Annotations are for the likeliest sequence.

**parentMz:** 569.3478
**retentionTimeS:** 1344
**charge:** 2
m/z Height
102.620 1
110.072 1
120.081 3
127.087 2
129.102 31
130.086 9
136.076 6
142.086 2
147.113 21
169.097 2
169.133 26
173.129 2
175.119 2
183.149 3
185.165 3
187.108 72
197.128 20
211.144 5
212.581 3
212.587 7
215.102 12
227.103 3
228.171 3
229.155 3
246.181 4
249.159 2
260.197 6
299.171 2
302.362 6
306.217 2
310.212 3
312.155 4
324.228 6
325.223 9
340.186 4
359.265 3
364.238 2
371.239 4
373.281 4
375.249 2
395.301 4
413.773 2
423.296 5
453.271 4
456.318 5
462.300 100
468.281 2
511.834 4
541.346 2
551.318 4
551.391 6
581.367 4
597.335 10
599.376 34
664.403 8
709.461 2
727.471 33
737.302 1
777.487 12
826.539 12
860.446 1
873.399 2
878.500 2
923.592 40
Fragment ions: y1+ (147.11), y2+ (260.20), y3+ (373.28), y5+ (599.38), y6+ (727.47), y6++ (364.24), y7+ (826.54), y7++ (413.77), y8+ (923.59), y8++ (462.30), y9++ (511.83), b2+ (215.10), b3+ (312.16), b8+ (878.50), y1-H2O+ (129.10), y1-NH3+ (130.09), y5-H2O+ (581.37), y6-H2O+ (709.46), a2+ (187.11), internal VP-CO (169.13), internal VP (197.13), internal PE (227.10), internal VK (228.17), internal PVK (325.22), internal PEI (340.19), internal PEIL (453.27), internal KPEI (468.28), internal PVKPE (551.32), internal PVKPEI (664.40)
Proposed sequence: DVPVKPEILK [high, 99%]
Modifications: none | Calculated mass: 1136.6805 Da | Share of listed intensity explained: 79% | Bond coverage: 8 of 9 | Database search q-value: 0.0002 | Neutral mass: 1136.681 Da | Termini: one end was not made by the enzyme | Residues whose order the peaks leave open: P6-E7

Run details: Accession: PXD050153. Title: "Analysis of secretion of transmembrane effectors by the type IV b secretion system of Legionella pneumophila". Sample from Legionella pneumophila. Digest: trypsin. Acquired on Q Exactive with HCD.